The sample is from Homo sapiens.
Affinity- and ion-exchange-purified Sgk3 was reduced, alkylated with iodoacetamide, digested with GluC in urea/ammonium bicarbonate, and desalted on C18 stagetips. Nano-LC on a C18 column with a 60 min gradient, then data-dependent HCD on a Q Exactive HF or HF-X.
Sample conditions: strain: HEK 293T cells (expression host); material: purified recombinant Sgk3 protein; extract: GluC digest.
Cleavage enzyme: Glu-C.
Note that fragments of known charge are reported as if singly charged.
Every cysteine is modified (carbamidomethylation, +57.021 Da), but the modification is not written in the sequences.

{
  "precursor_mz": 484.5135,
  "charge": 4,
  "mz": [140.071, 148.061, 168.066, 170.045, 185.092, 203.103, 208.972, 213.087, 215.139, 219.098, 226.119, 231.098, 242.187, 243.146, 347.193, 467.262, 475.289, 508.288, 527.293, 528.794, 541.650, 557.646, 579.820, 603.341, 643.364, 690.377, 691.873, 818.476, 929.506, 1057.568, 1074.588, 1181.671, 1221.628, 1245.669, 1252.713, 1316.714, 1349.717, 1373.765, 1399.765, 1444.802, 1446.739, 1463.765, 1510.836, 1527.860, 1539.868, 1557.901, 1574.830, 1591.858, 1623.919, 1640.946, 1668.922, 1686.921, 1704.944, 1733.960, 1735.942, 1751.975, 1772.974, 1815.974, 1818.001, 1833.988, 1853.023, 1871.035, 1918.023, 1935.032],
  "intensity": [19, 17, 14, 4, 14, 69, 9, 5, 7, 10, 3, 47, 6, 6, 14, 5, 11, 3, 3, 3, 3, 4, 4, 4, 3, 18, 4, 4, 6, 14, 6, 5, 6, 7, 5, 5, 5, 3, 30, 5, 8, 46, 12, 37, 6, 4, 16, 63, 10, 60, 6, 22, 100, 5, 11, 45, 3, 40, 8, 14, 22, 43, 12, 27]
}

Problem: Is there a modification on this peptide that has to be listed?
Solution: Yes, the peptide bears oxidation on M7.

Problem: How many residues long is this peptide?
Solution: Peptide length = 16 residues.

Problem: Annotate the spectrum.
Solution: 148.061 [y1 +E]; 219.098 [y2 +A]; 347.193 [y3 +K]; 475.289 [y4 +K]; 603.341 [y5 +Q]; 690.377 [y6 +S]; 818.476 [y7 +K]; 1074.588 [y9 +QQ]; 1221.628 [y10 +M[+15.9949]]; 1349.717 [y11 +K]; 1463.765 [y12 +N]; 1591.858 [y13 +K]; 1704.944 [y14 +I]; 1833.988 [y15 +E]; 231.098 [b2 +TE]; 1245.669 [b10]; 929.506 [y8-NH3]; 1057.568 [y9-NH3]; 528.794 [y9-H2O(2+)]; 1399.765 [y12-CH4SO]; 1446.739 [y12-NH3]; 1527.860 [y13-CH4SO]; 1574.830 [y13-NH3]; 1640.946 [y14-CH4SO]; 1686.921 [y14-H2O]; 1815.974 [y15-H2O]; 213.087 [b2-H2O]; 1181.671 [b10-CH4SO]; 203.103 [a2]; 1935.032 [p]; 242.187 [int(IK)]; 243.146 [int(KN)]

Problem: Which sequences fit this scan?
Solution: TEIKNKM[+15.9949]QQKSQKKAE - very strong

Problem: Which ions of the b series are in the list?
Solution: b2 and b10.

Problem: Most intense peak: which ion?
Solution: For m/z 1704.944, the assignment is y14: the last 14 residues (IKNKMQQKSQKKAE), charge 1+.

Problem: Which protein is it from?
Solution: Calcyclin-binding protein (CACYBP, Q9HB71), residues 38 to 53.

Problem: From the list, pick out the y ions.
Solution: y1, y2, y3, y4, y5, y6, y7, y9, y10, y11, y12, y13, y14 and y15.